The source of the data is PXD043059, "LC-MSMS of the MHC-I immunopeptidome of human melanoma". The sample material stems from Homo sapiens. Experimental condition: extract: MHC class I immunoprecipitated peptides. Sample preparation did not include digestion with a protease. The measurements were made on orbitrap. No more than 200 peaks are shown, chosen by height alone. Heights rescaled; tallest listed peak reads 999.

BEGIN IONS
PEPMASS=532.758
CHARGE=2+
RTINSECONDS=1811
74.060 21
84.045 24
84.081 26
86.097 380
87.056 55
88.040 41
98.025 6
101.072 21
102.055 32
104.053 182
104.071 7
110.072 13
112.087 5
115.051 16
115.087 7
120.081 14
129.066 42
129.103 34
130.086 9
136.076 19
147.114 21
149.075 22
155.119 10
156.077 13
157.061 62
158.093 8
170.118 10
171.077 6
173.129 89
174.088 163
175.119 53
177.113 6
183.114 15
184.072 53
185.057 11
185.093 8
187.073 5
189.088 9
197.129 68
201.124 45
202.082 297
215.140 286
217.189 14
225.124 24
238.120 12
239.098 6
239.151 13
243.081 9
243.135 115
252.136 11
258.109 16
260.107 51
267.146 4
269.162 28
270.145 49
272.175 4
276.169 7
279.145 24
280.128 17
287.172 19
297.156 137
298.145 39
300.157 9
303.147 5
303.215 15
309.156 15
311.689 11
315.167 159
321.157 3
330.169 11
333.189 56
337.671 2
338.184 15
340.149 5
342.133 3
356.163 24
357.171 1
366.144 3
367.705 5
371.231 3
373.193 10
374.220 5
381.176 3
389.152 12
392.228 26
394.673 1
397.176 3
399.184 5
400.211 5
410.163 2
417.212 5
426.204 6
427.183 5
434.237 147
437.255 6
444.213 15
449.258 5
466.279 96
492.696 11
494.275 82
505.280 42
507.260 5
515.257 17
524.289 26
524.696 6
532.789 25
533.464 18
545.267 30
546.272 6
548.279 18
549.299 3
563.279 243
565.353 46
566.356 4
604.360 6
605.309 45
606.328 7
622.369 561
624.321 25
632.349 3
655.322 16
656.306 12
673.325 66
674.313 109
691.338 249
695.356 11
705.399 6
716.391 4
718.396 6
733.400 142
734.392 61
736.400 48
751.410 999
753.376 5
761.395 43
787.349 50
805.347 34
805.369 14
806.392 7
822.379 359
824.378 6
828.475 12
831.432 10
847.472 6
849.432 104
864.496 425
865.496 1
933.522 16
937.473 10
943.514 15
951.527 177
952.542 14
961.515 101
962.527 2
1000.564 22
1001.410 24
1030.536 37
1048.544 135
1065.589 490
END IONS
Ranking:
#1 EIMQETGTR [0.99]
Modifications: none
Chemical formula: C42H73N13O17S
Calculated monoisotopic mass: 1063.4968 Da
Bond coverage: 7 of 8
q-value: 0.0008
Protein: Vigilin (HDLBP, Q00341)
Species: Homo sapiens
Neutral mass: 1063.501 Da
Stretches of unproven order: E1-I2
Ion assignments:
mz,ion
175.119,y1
276.169,y2
333.189,y3
434.237,y4
563.279,y5
691.338,y6
822.379,y7
243.135,b2
158.093,y1-NH3
417.212,y4-NH3
545.267,y5-H2O
673.325,y6-H2O
674.313,y6-NH3
805.347,y7-NH3
225.124,b2-H2O
356.163,b3-H2O
102.055,a1
215.140,a2
373.193,int IMQ
389.152,int MQE
74.060,imm(T)
84.045,imm(E-H2O)
86.097,imm(L/I)
101.072,imm(Q)
104.053,imm(M)
112.087,imm(R-NH3)
546.272,y5-H2O isotope
Probable second peptide in the scan: NSIEGVYRK/2 at m/z 533.29, with y1 147.114, b2 202.082, y2 303.215, b3 315.167, b4 444.213, y3 466.279, y5 622.369, y6 751.410, y7 864.496, y8 951.527